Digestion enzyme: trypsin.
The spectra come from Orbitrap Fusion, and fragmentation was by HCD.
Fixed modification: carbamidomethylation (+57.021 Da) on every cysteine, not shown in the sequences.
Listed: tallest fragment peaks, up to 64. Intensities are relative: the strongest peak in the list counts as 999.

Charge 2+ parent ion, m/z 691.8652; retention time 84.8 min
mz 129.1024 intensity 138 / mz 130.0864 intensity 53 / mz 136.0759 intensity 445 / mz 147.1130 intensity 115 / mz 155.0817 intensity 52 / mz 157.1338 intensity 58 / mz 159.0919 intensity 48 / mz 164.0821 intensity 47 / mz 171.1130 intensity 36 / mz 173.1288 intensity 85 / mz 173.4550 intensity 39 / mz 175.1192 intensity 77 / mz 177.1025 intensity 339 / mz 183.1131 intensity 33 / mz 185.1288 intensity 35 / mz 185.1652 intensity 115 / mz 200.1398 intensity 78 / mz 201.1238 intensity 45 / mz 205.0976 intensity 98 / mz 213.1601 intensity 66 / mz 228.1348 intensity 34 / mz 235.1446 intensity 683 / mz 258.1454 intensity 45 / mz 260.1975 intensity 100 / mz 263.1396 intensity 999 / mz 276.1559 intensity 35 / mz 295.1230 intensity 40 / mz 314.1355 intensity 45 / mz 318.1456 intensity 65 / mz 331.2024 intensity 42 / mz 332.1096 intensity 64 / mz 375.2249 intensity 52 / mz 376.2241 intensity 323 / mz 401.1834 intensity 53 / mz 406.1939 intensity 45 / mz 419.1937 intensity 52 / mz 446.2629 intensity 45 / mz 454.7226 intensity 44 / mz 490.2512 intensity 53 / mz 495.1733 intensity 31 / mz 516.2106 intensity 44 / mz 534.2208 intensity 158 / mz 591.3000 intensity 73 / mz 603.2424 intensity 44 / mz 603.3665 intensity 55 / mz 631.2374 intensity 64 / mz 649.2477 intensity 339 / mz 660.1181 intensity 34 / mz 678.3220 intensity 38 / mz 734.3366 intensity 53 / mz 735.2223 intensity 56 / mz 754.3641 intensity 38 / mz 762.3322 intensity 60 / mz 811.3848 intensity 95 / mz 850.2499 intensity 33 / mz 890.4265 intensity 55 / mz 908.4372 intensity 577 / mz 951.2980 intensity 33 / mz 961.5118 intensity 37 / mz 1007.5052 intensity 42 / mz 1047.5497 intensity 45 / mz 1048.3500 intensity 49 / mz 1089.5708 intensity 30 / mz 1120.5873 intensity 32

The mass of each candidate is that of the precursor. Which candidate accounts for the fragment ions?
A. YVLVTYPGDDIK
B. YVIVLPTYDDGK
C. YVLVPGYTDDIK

Candidate C: YVLVPGYTDDIK. Matching the b and y ions to the spectrum gives 10 for A, 7 for B and 14 for C.

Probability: 99%
Fragment assignments: 147.1130 (y1), 260.1975 (y2), 375.2249 (y3), 490.2512 (y4), 591.3000 (y5), 754.3641 (y6), 811.3848 (y7), 406.1939 (y7²⁺), 908.4372 (y8), 454.7226 (y8²⁺), 1007.5052 (y9), 1120.5873 (y10), 263.1396 (b2), 376.2241 (b3), 129.1024 (y1-H2O), 130.0864 (y1-NH3), 890.4265 (y8-H2O), 235.1446 (a2), 155.0817 (internal PG), 185.1652 (internal VL-CO), 213.1601 (internal VL), 318.1456 (internal PGY), 332.1096 (internal TDD), 419.1937 (internal PGYT), 495.1733 (internal YTDD), 534.2208 (internal PGYTD), 649.2477 (internal PGYTDD), 136.0759 (Imm-Y)